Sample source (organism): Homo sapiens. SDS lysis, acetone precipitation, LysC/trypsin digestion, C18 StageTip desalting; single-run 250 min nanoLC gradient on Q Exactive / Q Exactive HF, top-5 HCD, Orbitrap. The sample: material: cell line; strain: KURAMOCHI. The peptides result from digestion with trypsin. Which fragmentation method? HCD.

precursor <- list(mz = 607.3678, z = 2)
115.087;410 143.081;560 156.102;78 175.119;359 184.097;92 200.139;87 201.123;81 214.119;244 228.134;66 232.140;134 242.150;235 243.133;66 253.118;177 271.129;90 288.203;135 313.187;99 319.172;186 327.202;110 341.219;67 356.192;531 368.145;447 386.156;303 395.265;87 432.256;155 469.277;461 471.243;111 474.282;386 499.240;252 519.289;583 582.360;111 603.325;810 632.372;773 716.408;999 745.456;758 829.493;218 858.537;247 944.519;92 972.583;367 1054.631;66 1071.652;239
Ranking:
- [Carbamyl]-VVNLLLSLSGR (prob. 99%)
Precursor error: +1.7 ppm | Explained intensity: 61% | Observed mass: 1212.721 Da
Assignments:
- 175.119: y1
- 232.140: y2
- 319.172: y3
- 432.256: y4
- 519.289: y5
- 632.372: y6
- 745.456: y7
- 858.537: y8
- 972.583: y9
- 1071.652: y10
- 143.081: b1
- 242.150: b2
- 356.192: b3
- 469.277: b4
- 582.360: b5
- 1054.631: y10-NH3
- 115.087: a1
- 200.139: internal-NL-CO
- 201.123: internal-LS
- 214.119: internal-VN
- 228.134: internal-NL
- 327.202: internal-VNL
- 341.219: internal-NLL